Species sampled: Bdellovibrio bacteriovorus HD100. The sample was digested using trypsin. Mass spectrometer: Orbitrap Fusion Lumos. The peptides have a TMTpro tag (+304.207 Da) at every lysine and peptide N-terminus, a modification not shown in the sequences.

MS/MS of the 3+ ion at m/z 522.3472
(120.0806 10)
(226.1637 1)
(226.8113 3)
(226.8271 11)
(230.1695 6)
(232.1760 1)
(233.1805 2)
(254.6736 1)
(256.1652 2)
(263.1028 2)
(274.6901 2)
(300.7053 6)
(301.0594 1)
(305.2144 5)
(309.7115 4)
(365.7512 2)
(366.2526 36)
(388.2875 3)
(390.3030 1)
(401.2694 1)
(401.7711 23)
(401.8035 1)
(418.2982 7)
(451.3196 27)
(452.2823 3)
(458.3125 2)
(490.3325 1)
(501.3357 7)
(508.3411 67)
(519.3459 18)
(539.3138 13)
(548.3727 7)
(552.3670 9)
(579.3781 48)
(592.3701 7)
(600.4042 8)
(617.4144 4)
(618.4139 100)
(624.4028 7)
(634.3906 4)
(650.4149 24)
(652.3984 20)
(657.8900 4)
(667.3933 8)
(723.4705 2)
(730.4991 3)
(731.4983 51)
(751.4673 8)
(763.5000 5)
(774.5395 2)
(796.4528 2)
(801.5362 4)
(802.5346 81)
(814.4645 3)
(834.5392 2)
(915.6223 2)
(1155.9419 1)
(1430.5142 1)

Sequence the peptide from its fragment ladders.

With a charge of 3+, the precursor at m/z 522.3472 amounts to 1564.020 Da as a neutral molecule.

y series, read from the C-terminus, beginning at water plus a proton (19.018):
y1 451.3196: +432.3018 = K(+304.21)
y2 508.3411: +57.0215 = G
y3 579.3781: +71.0370 = A
y4 650.4149: +71.0368 = A
y5 763.5000: +113.0851 = L/I
y6 834.5392: +71.0392 = A
Whole peptide (MH+) minus the last y ion: 730.49 = a gap, left open

b ladder as read from the N-terminus, with a proton (1.007) as the base:
b1 418.2982: +417.2909 = L/I with the terminal +304.21
b2 519.3459: +101.0477 = T
b3 618.4139: +99.0680 = V
b4 731.4983: +113.0844 = L/I
b5 802.5346: +71.0363 = A
b6 915.6223: +113.0877 = L/I

The matching sequence is LTVIALAAGK, which has a calculated mass of 1564.021 Da. Telling L from I takes more than these masses.

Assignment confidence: almost certain, 99%
Identified fragments: 451.3196 [y1 +K]; 226.1637 [y1^2+]; 508.3411 [y2 +G]; 254.6736 [y2^2+]; 579.3781 [y3 +A]; 650.4149 [y4 +A]; 763.5000 [y5 +L]; 834.5392 [y6 +A]; 418.2982 [b1 +L]; 519.3459 [b2 +T]; 618.4139 [b3 +V]; 731.4983 [b4 +I]; 802.5346 [b5 +A]; 915.6223 [b6 +L]; 490.3325 [y2-H2O]; 501.3357 [b2-H2O]; 600.4042 [b3-H2O]; 390.3030 [a1]; 774.5395 [a5]; 256.1652 [int. ALA]; 305.2144 [cleaved tag]
Probably co-isolated: FSLVFDTK, 3+, precursor 522.31. Ions: 539.3138 [b2]; 552.3670 [y2]; 652.3984 [b3]; 667.3933 [y3]; 751.4673 [b4]; 814.4645 [y4]